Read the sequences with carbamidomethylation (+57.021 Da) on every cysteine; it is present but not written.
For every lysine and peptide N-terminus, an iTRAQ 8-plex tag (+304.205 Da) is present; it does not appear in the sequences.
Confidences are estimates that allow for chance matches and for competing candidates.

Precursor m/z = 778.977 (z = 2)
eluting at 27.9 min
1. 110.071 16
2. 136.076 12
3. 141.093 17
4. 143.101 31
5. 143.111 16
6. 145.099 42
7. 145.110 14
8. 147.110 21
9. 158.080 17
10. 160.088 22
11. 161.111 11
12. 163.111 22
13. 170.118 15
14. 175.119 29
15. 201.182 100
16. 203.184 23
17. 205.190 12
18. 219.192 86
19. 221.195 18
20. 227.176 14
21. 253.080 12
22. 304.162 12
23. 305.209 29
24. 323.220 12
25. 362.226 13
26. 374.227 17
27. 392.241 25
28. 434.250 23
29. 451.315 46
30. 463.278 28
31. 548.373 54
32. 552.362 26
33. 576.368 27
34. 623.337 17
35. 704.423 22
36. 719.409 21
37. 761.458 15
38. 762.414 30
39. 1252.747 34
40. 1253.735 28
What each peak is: 451.32 (y1 +K); 552.36 (y2 +T); 392.24 (b1 +S); 463.28 (b2 +A); 576.37 (b3 +L); 704.42 (b4 +Q); 548.37 (a3); 305.21 (tag ion)
Best candidate: SALQTTVTK (secure)
Chemical formula: C54[13C]14H121N17[15N]2O21
Calculated mass: 1555.9395 Da
Explained intensity: 25%
Species: Penaeus vannamei
Peptide ends: one end was not made by the enzyme
Order not shown by the fragments: T5-V7

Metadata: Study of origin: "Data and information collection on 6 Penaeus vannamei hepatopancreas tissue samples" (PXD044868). Sample organism: Penaeus vannamei. Experimental condition: material: hepatopancreas; treatment: white spot syndrome virus infection; time: 12 h post infection. Protease used: trypsin. Recorded on Q Exactive HF.